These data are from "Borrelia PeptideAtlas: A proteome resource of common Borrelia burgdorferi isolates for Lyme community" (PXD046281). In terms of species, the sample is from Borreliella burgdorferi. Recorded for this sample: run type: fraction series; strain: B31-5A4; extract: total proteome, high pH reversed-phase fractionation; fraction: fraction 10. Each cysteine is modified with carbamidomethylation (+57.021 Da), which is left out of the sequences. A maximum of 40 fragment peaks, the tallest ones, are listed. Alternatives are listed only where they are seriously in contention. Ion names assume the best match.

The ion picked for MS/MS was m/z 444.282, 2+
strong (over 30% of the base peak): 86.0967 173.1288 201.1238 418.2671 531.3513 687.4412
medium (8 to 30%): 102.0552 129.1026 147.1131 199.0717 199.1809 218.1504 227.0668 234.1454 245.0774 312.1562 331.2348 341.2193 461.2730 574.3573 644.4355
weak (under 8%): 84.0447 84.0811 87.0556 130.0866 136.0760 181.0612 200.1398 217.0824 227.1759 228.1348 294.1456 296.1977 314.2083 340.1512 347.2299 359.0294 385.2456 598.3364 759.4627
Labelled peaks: {"147.1131": "y1 +K", "218.1504": "y2 +A", "331.2348": "y3 +I", "418.2671": "y4 +S", "531.3513": "y5 +L", "644.4355": "y6 +L", "759.4627": "y7 +N[+0.9840]", "129.1026": "y1-H2O", "130.0866": "y1-NH3", "200.1398": "y2-H2O", "201.1238": "y2-NH3", "314.2083": "y3-NH3", "199.1809": "int LL-CO", "227.1759": "int LL", "385.2456": "int LSIA", "84.0811": "K-NH3 immonium", "86.0967": "L/I immonium"}
Peptide: KN[+0.9840]LLSIAK
Probability correct: 0.99
Alternative assignments: none close
Molecular formula: C40H74N10O12 | Theoretical neutral mass: 886.5488 Da | Bond coverage: 7 of 7 | Order not fixed by the main ion series: none